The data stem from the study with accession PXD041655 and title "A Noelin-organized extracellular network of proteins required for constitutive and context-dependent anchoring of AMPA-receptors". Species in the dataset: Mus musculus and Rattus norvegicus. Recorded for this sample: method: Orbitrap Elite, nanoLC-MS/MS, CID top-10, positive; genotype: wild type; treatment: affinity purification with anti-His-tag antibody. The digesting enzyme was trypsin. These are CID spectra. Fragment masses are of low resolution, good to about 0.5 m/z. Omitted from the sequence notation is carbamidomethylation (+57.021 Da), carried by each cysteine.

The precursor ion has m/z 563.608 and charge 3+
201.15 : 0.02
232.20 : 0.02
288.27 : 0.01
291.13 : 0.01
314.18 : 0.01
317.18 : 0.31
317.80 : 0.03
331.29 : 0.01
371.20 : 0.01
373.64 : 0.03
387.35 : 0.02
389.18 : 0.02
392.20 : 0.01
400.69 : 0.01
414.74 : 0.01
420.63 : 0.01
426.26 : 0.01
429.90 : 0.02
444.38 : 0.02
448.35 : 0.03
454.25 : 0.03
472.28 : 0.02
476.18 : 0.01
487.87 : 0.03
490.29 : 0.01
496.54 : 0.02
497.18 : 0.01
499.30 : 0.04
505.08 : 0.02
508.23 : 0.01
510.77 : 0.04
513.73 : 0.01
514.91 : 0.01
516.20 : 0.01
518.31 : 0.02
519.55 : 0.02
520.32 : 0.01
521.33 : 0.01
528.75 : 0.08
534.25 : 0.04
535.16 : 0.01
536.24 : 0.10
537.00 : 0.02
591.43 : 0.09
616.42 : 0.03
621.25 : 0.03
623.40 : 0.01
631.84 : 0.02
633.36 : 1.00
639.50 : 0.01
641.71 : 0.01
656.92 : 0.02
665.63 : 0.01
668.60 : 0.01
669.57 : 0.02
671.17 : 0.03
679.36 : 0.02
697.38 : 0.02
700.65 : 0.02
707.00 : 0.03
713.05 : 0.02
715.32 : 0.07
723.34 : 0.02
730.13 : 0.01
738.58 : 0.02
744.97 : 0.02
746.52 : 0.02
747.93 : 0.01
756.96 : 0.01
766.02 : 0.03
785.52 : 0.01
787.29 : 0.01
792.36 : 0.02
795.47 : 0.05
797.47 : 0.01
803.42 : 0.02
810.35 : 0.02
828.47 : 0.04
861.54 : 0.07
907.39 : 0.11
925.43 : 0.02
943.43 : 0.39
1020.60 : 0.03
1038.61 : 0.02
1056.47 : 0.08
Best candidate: ASTYEYIDIPFQNK
Estimated probability: 0.99
PTMs: none
Elemental formula: C78H113N17O25
Calculated monoisotopic mass: 1687.8094 Da
Matched intensity: 63%
Bond coverage: 6 of 13
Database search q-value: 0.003
Cleavage: one end was not made by the enzyme
Ions assigned: 317.18: y5^2 | 472.28: b8^2 | 487.87: y8^2 | 528.75: b9^2 | 534.25: b5-18 | 535.16: b5-18+i | 536.24: y4 | 616.42: y5-17 | 633.36: y5 | 697.38: b6-18 | 715.32: b6 | 766.02: y12^2 | 828.47: b7 | 861.54: y7 | 925.43: b8-18 | 943.43: b8 | 1056.47: b9